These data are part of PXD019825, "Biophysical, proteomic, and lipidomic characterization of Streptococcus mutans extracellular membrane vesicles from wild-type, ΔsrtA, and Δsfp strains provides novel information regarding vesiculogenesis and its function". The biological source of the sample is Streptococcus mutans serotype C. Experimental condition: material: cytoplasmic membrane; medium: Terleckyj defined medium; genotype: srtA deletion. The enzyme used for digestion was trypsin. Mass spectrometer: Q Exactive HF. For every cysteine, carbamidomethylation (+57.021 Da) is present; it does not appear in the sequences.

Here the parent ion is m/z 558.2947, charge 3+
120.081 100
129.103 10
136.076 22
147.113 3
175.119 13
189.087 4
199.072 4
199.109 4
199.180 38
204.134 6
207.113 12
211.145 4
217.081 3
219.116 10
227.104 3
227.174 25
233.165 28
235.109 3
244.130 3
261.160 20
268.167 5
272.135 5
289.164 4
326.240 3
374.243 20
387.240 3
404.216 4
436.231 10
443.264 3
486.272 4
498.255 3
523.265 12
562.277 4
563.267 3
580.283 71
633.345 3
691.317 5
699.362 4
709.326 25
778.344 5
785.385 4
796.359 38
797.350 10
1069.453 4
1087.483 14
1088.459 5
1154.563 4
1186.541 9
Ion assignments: 175.119 [y1]; 289.164 [y2]; 436.231 [y3]; 523.265 [y4]; 580.283 [y5]; 709.326 [y6]; 796.359 [y7]; 1087.483 [y10]; 1186.541 [y11]; 227.174 [b2]; 374.243 [b3]; 272.135 [y2-NH3]; 562.277 [y5-H2O]; 691.317 [y6-H2O]; 778.344 [y7-H2O]; 199.180 [a2]; 189.087 [internal SE-CO]; 199.072 [internal SE-H2O]; 207.113 [internal SF-CO]; 217.081 [internal SE]; 233.165 [internal LF-CO]; 235.109 [internal SF]; 244.130 [internal VGS]; 261.160 [internal LF]; 120.081 [imm F]
Best match: ILFIVGSFSEGSFNR
P(correct): 0.99
Mods: none | Calculated monoisotopic mass: 1671.8621 Da | Error: +0.1 ppm | Bonds covered: 11 of 14 | Precursor neutral mass: 1671.862 Da | Order not fixed by the main ion series: G6-F8